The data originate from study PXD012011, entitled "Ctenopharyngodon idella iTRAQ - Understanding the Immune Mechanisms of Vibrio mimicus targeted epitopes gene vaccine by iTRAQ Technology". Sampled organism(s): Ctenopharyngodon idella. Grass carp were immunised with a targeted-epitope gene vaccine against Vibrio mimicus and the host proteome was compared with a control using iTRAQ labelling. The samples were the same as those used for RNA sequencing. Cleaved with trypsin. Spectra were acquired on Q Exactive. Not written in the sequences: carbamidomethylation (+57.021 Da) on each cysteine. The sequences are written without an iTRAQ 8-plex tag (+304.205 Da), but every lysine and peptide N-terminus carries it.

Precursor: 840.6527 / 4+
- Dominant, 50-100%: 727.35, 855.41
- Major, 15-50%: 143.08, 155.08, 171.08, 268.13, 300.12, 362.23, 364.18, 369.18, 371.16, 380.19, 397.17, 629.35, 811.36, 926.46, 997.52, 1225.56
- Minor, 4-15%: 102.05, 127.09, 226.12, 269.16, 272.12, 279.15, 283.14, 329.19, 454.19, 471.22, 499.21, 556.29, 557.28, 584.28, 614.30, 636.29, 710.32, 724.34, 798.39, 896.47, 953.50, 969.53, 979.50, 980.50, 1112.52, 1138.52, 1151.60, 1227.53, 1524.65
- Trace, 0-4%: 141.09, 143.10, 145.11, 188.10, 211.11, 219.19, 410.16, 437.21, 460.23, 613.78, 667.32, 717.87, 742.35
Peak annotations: Imm-E (102.05) | int. PG-CO (127.09) | int. P[+15.9949]G-CO (143.08) | int. PG (155.08) | int. P[+15.9949]G (171.08) | int. PP[+15.9949] (211.11) | int. PQ (226.12) | int. PP[+15.9949]G (268.13) | y(5)++ (279.15) | int. GPQ (283.14) | int. P[+15.9949]GE (300.12) | y(3)+ (329.19) | b(1)+ (362.23) | y(7)++ (364.18) | int. P[+15.9949]PGT (369.18) | int. P[+15.9949]GEA (371.16) | int. PGPQ (380.19) | int. PP[+15.9949]GE (397.17) | int. PGPQG (437.21) | y(4)+ (460.23) | int. P[+15.9949]GEAGA (499.21) | y(5)+ (557.28) | int. PGPQGF (584.28) | y(6)+ (614.30) | b(4)+ (629.35) | y(7)-NH3+ (710.32) | y(7)+ (727.35) | y(8)+ (798.39) | y(17)++ (811.36) | y(9)+ (855.41) | b(7)+ (896.47) | y(10)+ (926.46) | a(8)+ (969.53) | b(8)-H2O+ (979.50) | b(8)-H2O+ iso1 (980.50) | b(8)+ (997.52) | b(10)+ (1151.60) | y(13)+ (1225.56) | y(16)+ (1524.65)
Best match: GPP[+15.9949]GP[+15.9949]PGTPGPQGFTGPP[+15.9949]GEP[+15.9949]GEAGAP[+15.9949]GPMGPR
Est. probability: 35%
Lower-ranked matches: GP[+15.9949]PGPP[+15.9949]GTPGPQGFTGPP[+15.9949]GEP[+15.9949]GEAGAP[+15.9949]GPMGPR 35%